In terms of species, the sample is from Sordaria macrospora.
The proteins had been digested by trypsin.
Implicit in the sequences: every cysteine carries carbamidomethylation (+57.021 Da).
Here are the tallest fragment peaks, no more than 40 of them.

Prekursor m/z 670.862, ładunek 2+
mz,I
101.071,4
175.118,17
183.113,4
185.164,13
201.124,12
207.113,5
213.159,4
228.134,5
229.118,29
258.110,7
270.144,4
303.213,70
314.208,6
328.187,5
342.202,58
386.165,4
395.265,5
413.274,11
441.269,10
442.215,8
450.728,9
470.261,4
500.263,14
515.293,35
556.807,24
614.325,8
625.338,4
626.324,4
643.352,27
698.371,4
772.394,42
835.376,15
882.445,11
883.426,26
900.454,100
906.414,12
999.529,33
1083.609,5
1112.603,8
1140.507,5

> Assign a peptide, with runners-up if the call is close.
  LDLVQEQPDKR | confident, 99%

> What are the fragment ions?
Q immonium = 101.07; y1 = 175.12; int. LV-28 = 185.16; a2 = 201.12; int. LV = 213.16; int. VQ = 228.13; b2 = 229.12; int. QE = 258.11; y2 = 303.21; a3 = 314.21; int. DLV = 328.19; b3 = 342.20; int. QEQ = 386.17; a4 = 413.27; b4 = 441.27; y7-17^2 = 442.22; y7^2 = 450.73; int. LVQE = 470.26; y8^2 = 500.26; y4 = 515.29; y9^2 = 556.81; y10^2 = 614.33; y5-18 = 625.34; y5-17 = 626.32; y5 = 643.35; b6 = 698.37; y6 = 772.39; y7-18 = 882.45; y7-17 = 883.43; y7 = 900.45; y8 = 999.53; y9 = 1112.60

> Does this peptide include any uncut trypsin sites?
No cut occurred after K10, so the count is 1.

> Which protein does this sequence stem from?
GTP-binding protein ypt5 (SMACR_01582, A0A8S9A339), residues 135 to 145.

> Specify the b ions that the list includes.
b2, b3, b4 and b6.